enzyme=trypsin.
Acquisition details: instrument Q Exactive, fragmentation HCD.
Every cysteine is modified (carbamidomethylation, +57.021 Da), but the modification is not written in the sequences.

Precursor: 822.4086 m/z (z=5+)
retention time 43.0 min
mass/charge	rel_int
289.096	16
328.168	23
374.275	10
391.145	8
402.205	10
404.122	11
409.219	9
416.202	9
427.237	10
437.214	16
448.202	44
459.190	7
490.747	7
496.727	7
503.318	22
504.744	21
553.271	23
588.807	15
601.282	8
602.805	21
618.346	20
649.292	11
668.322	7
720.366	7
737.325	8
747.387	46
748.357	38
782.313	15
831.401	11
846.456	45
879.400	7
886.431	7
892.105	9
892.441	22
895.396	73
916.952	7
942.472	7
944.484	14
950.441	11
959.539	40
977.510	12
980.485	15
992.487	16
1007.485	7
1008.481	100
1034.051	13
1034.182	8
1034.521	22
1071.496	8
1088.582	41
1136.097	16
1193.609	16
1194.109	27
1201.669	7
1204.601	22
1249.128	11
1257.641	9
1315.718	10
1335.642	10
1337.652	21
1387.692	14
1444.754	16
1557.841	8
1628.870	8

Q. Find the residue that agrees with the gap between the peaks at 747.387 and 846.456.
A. The gap comes to 99.069. The residue that fits is valine (V), residue mass 99.068.

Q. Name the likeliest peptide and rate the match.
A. IGEHPDVM[Oxidation]LPVMVCQDGFITSHAIENIELVEDEKVK
Match confidence: near certain
Other candidates: none in contention

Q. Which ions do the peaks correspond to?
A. [(374.275, "y3"), (503.318, "y4"), (618.346, "y5"), (747.387, "y6"), (846.456, "y7"), (959.539, "y8"), (1088.582, "y9"), (1201.669, "y10"), (1315.718, "y11"), (1444.754, "y12"), (1557.841, "y13"), (1628.870, "y14"), (977.510, "y17++"), (1034.051, "y18++"), (1136.097, "y20++"), (1193.609, "y21++"), (1257.641, "y22++"), (1337.652, "y23++"), (892.105, "y23+++"), (1034.182, "y27+++"), (437.214, "b4"), (649.292, "b6"), (748.357, "b7"), (895.396, "b8"), (448.202, "b8++"), (1008.481, "b9"), (504.744, "b9++"), (553.271, "b10++"), (1204.601, "b11"), (602.805, "b11++"), (1335.642, "b12"), (668.322, "b12++"), (1007.485, "b27+++"), (1249.128, "y22-NH3++"), (831.401, "b8-CH4SO"), (944.484, "b9-CH4SO"), (409.219, "a4"), (720.366, "a7"), (980.485, "a9"), (289.096, "internal CQ"), (328.168, "internal PVM"), (391.145, "internal MVC"), (404.122, "internal CQD"), (427.237, "internal PVMV"), (459.190, "internal PDVM[Oxidation]"), (892.441, "y23+++ 13C"), (1034.521, "y27+++ 13C"), (1194.109, "y21++ 13C")]